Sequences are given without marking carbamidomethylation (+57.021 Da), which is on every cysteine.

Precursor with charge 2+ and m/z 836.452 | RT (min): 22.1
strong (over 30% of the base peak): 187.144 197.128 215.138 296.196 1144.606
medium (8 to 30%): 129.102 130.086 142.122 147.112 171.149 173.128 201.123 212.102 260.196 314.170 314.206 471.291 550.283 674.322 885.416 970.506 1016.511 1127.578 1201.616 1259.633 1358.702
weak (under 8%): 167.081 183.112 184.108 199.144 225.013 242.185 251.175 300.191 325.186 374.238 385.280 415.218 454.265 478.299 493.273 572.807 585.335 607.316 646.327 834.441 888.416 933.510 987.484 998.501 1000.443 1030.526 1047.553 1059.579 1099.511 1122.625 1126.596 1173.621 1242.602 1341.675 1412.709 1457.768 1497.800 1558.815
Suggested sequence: not identified
Measured neutral mass: 1670.889 Da

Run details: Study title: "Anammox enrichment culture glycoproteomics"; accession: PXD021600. Species listed for the study: Candidatus Kuenenia stuttgartensis and Candidatus Brocadia sapporoensis. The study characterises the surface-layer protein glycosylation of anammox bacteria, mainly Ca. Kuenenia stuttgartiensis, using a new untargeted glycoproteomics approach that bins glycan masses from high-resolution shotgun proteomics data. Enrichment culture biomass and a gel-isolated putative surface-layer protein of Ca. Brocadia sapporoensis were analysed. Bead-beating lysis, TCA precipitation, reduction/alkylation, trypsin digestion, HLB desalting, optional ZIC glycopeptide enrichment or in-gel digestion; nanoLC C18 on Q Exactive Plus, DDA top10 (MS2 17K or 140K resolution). Experimental condition: material: enrichment culture biomass. The digestion used trypsin. The technique used to fragment the peptides was HCD.